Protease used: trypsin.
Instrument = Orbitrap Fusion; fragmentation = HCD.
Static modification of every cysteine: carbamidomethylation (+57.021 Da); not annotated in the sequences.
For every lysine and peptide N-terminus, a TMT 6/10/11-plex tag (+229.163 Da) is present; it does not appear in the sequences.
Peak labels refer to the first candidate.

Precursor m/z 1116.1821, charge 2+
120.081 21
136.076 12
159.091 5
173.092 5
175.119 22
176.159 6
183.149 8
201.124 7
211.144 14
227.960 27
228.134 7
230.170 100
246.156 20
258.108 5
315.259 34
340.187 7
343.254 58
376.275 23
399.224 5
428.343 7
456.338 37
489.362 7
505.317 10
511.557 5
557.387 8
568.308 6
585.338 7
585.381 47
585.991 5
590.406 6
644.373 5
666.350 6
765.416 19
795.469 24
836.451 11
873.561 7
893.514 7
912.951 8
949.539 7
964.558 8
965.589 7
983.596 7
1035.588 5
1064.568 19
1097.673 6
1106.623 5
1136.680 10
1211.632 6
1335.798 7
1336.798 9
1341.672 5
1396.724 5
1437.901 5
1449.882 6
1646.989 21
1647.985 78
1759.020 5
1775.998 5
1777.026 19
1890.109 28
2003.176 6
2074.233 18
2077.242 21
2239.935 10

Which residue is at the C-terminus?
It is arginine (R).

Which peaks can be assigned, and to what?
mz,ion
175.119,y1 +R
246.156,y2 +A
585.338,y5 +PIE
795.469,y7 +PL
1335.798,y12
1646.989,y15 +PTL
343.254,b1 +I
456.338,b2 +L
585.381,b3 +E
983.596,b7
568.308,y5-NH3
965.589,b7-H2O
315.259,a1
428.343,a2
557.387,a3
340.187,internal LEP
399.224,internal PTLS
230.170,tag ion
1336.798,y12 iso1

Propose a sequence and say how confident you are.
ILEPTLSILNLPLPIEAR, 99%

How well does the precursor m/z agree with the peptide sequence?
Using the theoretical m/z of 1116.1824, one obtains an error of -0.3 ppm.

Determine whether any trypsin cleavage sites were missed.
The peptide contains none.

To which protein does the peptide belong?
Uninflatable, isoform C (uif, E1JHA6), residues 938 to 955.